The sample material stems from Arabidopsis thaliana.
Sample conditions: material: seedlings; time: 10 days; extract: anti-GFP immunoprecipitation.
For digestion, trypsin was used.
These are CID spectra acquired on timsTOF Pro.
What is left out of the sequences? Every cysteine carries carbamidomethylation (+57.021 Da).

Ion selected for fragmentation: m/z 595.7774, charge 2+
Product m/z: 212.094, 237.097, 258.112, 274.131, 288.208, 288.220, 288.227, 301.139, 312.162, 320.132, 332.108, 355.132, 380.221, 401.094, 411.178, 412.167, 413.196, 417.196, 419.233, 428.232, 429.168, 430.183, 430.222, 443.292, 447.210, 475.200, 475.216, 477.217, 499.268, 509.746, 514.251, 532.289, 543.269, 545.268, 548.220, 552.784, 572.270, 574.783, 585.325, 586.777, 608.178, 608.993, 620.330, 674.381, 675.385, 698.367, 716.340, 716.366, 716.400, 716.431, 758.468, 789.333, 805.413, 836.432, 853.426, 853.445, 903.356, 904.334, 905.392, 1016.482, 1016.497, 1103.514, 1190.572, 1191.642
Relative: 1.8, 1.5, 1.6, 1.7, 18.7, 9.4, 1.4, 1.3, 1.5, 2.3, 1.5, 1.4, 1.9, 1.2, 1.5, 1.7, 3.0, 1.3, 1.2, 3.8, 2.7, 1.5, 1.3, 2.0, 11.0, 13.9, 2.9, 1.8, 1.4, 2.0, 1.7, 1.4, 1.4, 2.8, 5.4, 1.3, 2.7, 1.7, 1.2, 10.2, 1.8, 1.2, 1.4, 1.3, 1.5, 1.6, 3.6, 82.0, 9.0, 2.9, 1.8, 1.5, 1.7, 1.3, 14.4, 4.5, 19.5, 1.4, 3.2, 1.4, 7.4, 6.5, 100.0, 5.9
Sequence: SSYHPSEDIR [confident]
PTMs: none
Formula: C50H75N15O19
Monoisotopic mass: 1189.5364 Da
Mass error: +3.3 ppm
Intensity explained: 43%
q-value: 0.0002
Observed mass: 1189.540 Da
Residues the ladder does not order: P5-D8, I9-R10
Labelled peaks:
288.21: y2
320.13: b3-H2O
429.17: internal-PSED
475.20: b4
543.27: y9-H2O++
586.78: prec-H2O++
698.37: y6-H2O
716.37: y6
853.43: y7
903.36: b8
1016.48: y8
1103.51: y9